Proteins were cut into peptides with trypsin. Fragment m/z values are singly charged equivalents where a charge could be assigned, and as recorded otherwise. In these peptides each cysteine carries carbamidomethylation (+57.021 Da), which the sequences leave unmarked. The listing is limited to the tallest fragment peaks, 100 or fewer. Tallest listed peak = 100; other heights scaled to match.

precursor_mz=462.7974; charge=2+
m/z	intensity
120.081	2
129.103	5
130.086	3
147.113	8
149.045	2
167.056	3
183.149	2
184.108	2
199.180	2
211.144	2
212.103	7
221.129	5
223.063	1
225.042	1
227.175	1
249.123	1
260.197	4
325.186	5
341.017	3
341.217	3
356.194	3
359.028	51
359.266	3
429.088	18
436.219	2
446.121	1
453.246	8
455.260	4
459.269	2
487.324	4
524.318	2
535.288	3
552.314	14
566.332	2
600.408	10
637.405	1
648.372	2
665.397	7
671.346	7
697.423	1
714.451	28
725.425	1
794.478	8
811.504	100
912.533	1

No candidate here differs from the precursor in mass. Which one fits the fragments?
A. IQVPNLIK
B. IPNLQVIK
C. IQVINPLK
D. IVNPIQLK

B

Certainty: 0.99
Annotation: 147.113 = y1+; 260.197 = y2+; 359.266 = y3+; 487.324 = y4+; 600.408 = y5+; 714.451 = y6+; 811.504 = y7+; 211.144 = b2+; 325.186 = b3+; 566.332 = b5+; 665.397 = b6+; 129.103 = y1-H2O+; 130.086 = y1-NH3+; 697.423 = y6-NH3+; 794.478 = y7-NH3+; 648.372 = b6-NH3+; 183.149 = a2+; 637.405 = a6+; 184.108 = PN-CO internal; 212.103 = PN internal; 341.217 = LQV internal; 356.194 = NLQ internal; 453.246 = PNLQ internal; 455.260 = NLQV internal; 552.314 = PNLQV internal